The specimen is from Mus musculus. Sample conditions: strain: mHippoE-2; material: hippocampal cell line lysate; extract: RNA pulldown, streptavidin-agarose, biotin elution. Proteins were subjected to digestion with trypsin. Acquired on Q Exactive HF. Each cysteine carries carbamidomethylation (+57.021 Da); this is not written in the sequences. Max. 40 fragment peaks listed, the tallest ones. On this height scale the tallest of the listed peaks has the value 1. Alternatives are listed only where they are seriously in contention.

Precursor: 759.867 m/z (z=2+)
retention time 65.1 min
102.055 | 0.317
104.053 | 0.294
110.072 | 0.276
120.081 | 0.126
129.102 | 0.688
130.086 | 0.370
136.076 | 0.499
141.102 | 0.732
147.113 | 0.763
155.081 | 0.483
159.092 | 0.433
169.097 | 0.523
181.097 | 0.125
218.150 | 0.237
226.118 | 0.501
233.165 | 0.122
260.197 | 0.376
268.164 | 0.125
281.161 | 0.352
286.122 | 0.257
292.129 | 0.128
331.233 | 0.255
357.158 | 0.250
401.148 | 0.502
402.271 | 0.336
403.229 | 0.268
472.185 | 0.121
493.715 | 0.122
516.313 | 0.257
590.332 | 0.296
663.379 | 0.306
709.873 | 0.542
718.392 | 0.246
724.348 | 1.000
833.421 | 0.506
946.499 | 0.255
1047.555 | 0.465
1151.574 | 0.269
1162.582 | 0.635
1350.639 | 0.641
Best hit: APGMN[Deamidated]TIDQGMAALK
Match probability: 99%
PTMs: deamidation on N5; Calculated monoisotopic mass: 1517.7218 Da; Intensity explained: 70%; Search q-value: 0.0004; Organism: Mus musculus; Order not shown by the fragments: G10-M11
Fragment assignments:
147.11 → y1
260.20 → y2
331.23 → y3
402.27 → y4
590.33 → y6
718.39 → y7
833.42 → y8
946.50 → y9
1047.56 → y10
1162.58 → y11
1350.64 → y13
724.35 → y14++
169.10 → b2
226.12 → b3
357.16 → b4
472.19 → b5
129.10 → y1-H2O
130.09 → y1-NH3
141.10 → a2
155.08 → internal PG
286.12 → internal PGM
401.15 → internal PGMN[Deamidated]
104.05 → immonium M